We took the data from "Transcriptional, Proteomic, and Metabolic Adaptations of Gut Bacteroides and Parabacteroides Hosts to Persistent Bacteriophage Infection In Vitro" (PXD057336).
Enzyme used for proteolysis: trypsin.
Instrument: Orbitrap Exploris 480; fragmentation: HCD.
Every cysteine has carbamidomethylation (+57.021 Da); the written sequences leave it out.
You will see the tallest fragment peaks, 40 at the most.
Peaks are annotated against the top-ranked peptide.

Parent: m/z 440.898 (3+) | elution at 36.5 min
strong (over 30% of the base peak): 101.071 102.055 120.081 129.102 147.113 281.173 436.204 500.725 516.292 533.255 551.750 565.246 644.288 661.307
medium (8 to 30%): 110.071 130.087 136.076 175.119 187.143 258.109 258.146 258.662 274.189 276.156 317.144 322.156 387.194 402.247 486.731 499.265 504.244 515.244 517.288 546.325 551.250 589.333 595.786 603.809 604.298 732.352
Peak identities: 147.113 is y1 +K, 276.156 is y2 +E, 533.255 is y4 +EQ, 661.307 is y5 +Q, 732.352 is y6 +A, 604.298 is y10++, 589.333 is b5, 129.102 is y1-H2O, 130.087 is y1-NH3, 258.146 is y2-H2O, 515.244 is y4-H2O, 644.288 is y5-NH3, 322.156 is y5-H2O++, 595.786 is y10-NH3++, 101.071 is imm. Q, 102.055 is imm. E, 120.081 is imm. F
Likeliest peptide: IKEFAAQEQEK (prob. 99%)
Molecular formula: C58H93N15O20; Theoretical neutral mass: 1319.6721 Da; Bond coverage: 6 of 10; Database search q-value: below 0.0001; Precursor neutral mass: 1319.672 Da; Order not fixed by the main ion series: K2-A5, E8-Q9